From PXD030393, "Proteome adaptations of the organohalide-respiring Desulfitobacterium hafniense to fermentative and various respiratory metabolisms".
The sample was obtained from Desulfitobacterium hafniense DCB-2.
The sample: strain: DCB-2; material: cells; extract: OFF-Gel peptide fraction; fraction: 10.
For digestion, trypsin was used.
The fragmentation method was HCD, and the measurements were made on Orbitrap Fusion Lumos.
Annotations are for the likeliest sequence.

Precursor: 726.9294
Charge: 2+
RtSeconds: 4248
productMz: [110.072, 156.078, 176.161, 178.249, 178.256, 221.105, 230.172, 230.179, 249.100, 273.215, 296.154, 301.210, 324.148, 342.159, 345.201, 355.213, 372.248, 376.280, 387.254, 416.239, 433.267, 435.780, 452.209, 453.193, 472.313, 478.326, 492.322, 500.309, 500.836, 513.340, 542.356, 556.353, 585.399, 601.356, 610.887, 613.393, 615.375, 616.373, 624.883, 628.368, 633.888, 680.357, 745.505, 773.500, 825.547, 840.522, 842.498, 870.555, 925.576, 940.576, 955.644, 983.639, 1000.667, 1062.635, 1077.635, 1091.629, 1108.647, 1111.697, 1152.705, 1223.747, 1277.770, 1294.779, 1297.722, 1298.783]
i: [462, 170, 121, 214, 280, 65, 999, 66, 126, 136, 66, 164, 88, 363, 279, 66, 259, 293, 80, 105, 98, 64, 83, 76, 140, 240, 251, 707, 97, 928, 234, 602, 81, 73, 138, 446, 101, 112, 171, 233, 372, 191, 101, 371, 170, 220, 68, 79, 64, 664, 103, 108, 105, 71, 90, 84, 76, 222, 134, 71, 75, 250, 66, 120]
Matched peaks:
ion	m/z
y2	342.159
y5	680.357
y7	1108.647
b1	345.201
b2	416.239
b3	773.500
b4	870.555
b4++	435.780
b5	983.639
b5++	492.322
b6	1111.697
b6++	556.353
b7++	624.883
y2-H2O	324.148
y3-H2O	452.209
y3-NH3	453.193
y7-NH3	1091.629
b7-NH3++	616.373
a3	745.505
a5	955.644
immonium H	110.072
whole tag	230.172
Top hit: (+229.16)-DAK(+229.16)PLQHW - high
PTMs: a TMT 6/10/11-plex tag on the N-terminus and a TMT 6/10/11-plex tag on K3 | Elemental formula: C62[13C]8H107N15[15N]2O16 | Monoisotopic mass: 1451.8291 Da | Matched intensity: 38% | Cleavages seen: 7 of 7 | Neutral mass: 1451.844 Da